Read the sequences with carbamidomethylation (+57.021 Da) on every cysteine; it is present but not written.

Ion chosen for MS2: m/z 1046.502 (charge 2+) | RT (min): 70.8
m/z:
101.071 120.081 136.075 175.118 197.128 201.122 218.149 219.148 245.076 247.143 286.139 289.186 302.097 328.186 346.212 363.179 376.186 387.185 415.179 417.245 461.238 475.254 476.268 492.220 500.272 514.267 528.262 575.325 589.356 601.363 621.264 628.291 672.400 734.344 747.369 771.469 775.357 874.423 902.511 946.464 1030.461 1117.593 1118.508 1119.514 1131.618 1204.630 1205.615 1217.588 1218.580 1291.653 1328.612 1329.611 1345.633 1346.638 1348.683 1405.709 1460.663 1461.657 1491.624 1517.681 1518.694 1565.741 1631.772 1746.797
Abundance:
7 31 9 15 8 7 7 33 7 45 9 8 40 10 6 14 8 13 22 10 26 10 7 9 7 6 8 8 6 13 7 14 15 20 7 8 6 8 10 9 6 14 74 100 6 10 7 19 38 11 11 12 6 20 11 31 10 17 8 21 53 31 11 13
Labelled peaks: {"y1+ +R": 175.118, "y3+ +GM": 363.179, "y4+ +E": 492.220, "y5+ +E": 621.264, "y6+ +I": 734.344, "y10+": 1118.508, "y11+ +V": 1217.588, "y12+ +Q": 1345.633, "y13+ +D": 1460.663, "y14+ +G": 1517.681, "b2+ +FV": 247.143, "b3+ +V": 346.212, "b4+ +D": 461.238, "b8+": 874.423, "y12-NH3+": 1328.612, "a2+": 219.148, "int. DLG": 286.139, "int. VDL": 328.186, "immonium Q": 101.071, "immonium F": 120.081, "y10+ 13C": 1119.514, "y12-NH3+ 13C": 1329.611, "y12+ 13C": 1346.638, "y13+ 13C": 1461.657, "y14+ 13C": 1518.694}
Sequences that fit: {"FVVDLGDQVAPTDIEEGMR at M+1": "90%"}
Modifications: none
Theoretical neutral mass: 2089.9990 Da
Measured neutral mass: 2090.989 Da (M+1 peak)

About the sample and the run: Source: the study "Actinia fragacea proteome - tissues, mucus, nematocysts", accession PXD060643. In terms of species, the sample is from Actinia fragacea. Experimental condition: material: nematocysts; extract: SDT buffer protein extract, trypsin digest. Proteins were proteolysed with trypsin. The data come from Q Exactive HF.